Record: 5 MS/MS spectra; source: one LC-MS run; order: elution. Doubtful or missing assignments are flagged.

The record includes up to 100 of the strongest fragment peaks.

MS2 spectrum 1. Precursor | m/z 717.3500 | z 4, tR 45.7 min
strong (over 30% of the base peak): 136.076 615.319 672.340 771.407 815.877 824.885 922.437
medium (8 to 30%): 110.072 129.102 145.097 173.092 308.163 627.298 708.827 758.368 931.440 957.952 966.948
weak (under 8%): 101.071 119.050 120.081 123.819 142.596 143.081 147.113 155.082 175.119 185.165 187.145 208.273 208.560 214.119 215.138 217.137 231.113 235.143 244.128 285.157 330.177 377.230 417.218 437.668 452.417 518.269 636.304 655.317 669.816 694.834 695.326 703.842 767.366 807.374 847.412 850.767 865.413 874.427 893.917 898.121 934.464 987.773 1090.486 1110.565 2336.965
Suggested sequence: (+42.01)-TYTIRNEHVDYVDVGGAYVGPTQNR
Est. probability: 0.80
Other contenders: other 0.20
Assignments: 101.07 is immonium Q | 110.07 is immonium H | 136.08 is immonium Y | 155.08 is internal-GP | 175.12 is y1 | 187.15 is internal-TI-CO | 214.12 is internal-VGG | 215.14 is internal-TI | 285.16 is internal-VGGA | 308.16 is y5(2+) | 330.18 is b5-H2O(2+) | 417.22 is y3 | 518.27 is y4 | 615.32 is y5 | 627.30 is b10-H2O(2+) | 636.30 is b10(2+) | 655.32 is y6-NH3 | 672.34 is y6 | 708.83 is b11-H2O(2+) | 758.37 is b12-H2O(2+) | 767.37 is b12(2+) | 771.41 is y7 | 815.88 is b13-H2O(2+) | 824.89 is b13(2+) | 865.41 is b14-H2O(2+) | 874.43 is b14(2+) | 893.92 is b15-H2O(2+) | 922.44 is b16-H2O(2+) | 931.44 is b16(2+) | 934.46 is y8 | 957.95 is b17-H2O(2+) | 966.95 is b17(2+)

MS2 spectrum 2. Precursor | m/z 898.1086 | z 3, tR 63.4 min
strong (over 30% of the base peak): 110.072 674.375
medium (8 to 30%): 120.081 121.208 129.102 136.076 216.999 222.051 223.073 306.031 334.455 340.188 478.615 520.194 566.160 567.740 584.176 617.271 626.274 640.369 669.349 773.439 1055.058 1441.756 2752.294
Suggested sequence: (+42.01)-EC(+57.02)HDPSDRLVPELDTIVPLESTK
Est. probability: 0.35
Other contenders: other 0.65
Assignments: 110.07 is immonium H | 129.10 is y1-H2O | 340.19 is internal-PEL | 520.19 is b8(2+) | 566.16 is b4-H2O | 567.74 is b9-H2O(2+) | 584.18 is b4 | 617.27 is b10-H2O(2+) | 626.27 is b10(2+) | 669.35 is internal-PELDTI | 674.38 is y6 | 773.44 is y7 | 1055.06 is y19(2+) | 1441.76 is y13

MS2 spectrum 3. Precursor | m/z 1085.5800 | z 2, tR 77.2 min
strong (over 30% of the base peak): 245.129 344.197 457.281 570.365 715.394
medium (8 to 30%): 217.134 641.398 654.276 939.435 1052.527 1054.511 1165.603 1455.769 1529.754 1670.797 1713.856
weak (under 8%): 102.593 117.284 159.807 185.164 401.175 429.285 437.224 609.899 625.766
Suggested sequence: (+26.02)-AFVILASQFLSHDPEQLTK
Est. probability: 0.40
Other contenders: other 0.60
Assignments: 217.13 is a2 | 245.13 is b2 | 344.20 is b3 | 429.29 is a4 | 457.28 is b4 | 570.37 is b5 | 641.40 is b6 | 715.39 is y6 | 1054.51 is y9 | 1455.77 is b13 | 1529.75 is y13 | 1713.86 is y15

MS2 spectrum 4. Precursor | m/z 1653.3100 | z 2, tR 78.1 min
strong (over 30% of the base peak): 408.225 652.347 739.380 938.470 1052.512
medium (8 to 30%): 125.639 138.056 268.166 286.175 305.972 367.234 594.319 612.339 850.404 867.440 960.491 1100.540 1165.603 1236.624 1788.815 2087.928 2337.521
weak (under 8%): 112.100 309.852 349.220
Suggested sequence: ALTVSSAMQAGTVWINC(+57.02)YNALNAQSPFGGFK selected as M+2
Est. probability: 0.40
Other contenders: ALTVSSAMQAGTVWINC(+57.02)YN(+0.98)ALNAQSPFGGFK selected as M+1 0.25; ALTVSSAMQAGTVWIN(+0.98)C(+57.02)YNALNAQSPFGGFK selected as M+1 0.25
Taxon: Homo sapiens
Assignments under the best match: 268.17 is b3-H2O | 286.18 is b3 | 367.23 is b4-H2O | 408.23 is y4 | 612.34 is b7-H2O | 652.35 is y6 | 739.38 is y7 | 850.40 is y8-NH3 | 867.44 is y8 | 938.47 is y9 | 960.49 is b10 | 1052.51 is y10 | 1100.54 is b12-H2O | 1165.60 is y11 | 1236.62 is y12

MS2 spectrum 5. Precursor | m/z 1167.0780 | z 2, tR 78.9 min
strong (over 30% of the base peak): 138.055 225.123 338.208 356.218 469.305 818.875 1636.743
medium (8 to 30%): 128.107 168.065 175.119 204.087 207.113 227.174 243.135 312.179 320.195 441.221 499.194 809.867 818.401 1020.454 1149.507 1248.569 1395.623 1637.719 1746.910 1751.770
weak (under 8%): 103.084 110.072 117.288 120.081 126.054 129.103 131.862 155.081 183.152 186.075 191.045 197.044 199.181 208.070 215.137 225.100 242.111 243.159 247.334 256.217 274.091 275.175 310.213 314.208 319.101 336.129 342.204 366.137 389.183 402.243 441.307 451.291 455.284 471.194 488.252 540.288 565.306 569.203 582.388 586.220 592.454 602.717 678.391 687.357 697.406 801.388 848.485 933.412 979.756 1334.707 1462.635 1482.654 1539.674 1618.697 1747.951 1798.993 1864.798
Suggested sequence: (+42.01)-ISLLLDPGSFVESDMFVEHR
Est. probability: 0.85
Other contenders: other 0.15
Calculated monoisotopic mass: 2332.1409 Da
Error: +0.2 ppm
Share of listed intensity explained: 71%
Backbone bonds with an ion: 18 of 19
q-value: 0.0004
Taxon: Homo sapiens
Assignments: 110.07 is immonium H | 120.08 is immonium F | 128.11 is a1 | 155.08 is internal-PG | 175.12 is y1 | 199.18 is internal-LL-CO | 215.14 is a2 | 225.12 is b2-H2O | 227.17 is internal-LL | 242.11 is internal-PGS | 243.14 is b2 | 312.18 is y2 | 314.21 is internal-SLL | 338.21 is b3-H2O | 342.20 is internal-LLD | 356.22 is b3 | 389.18 is internal-PGSF | 441.22 is y3 | 441.31 is a4 | 451.29 is b4-H2O | 455.28 is internal-LLLD | 469.31 is b4 | 488.25 is internal-PGSFV | 540.29 is y4 | 582.39 is b5 | 687.36 is y5 | 697.41 is b6 | 809.87 is y14-H2O(2+) | 818.40 is y6 | 818.88 is y14(2+) | 933.41 is y7 | 1020.45 is y8 | 1149.51 is y9 | 1248.57 is y10 | 1395.62 is y11 | 1482.65 is y12 | 1539.67 is y13 | 1636.74 is y14 | 1751.77 is y15

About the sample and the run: Organism(s): Homo sapiens. Recorded for this sample: run type: fraction series; material: kidney cortex biopsy, pooled; fraction: gel slice 12. Proteins were digested with trypsin. The mass spectrometer was Q Exactive HF.